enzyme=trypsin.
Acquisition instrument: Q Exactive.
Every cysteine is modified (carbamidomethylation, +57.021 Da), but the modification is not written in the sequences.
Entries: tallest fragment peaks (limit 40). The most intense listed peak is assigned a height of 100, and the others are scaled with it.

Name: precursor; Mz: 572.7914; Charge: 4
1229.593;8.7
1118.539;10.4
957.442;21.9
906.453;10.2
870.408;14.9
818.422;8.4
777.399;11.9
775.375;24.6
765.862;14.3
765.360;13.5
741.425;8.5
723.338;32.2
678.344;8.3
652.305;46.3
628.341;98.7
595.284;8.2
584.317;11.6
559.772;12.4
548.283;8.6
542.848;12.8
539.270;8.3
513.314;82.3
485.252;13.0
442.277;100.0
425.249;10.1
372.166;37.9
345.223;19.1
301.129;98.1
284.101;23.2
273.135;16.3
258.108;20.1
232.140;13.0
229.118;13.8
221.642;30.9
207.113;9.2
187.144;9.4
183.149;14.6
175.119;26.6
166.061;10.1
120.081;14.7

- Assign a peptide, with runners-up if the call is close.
  YHALVQGHPDPSSGTIDAPIGR
Probability correct: 99%

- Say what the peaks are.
  175.119: y1, 221.642: y4 2+, 229.118: int ID, 232.140: y2, 273.135: a2, 301.129: b2, 345.223: y3, 372.166: b3, 425.249: y4-NH3, 442.277: y4, 485.252: b4, 513.314: y5, 559.772: b10 2+, 584.317: b5, 628.341: y6, 741.425: y7, 765.360: b15-H2O 2+, 765.862: b15-H2O 2+ isotope, 906.453: b8, 1118.539: b10
Another precursor seems to contribute: STSFAGGFTDR, 2+, precursor 573.26. Ions: 595.284: y5, 652.305: y6, 723.338: y7, 870.408: y8, 957.442: y9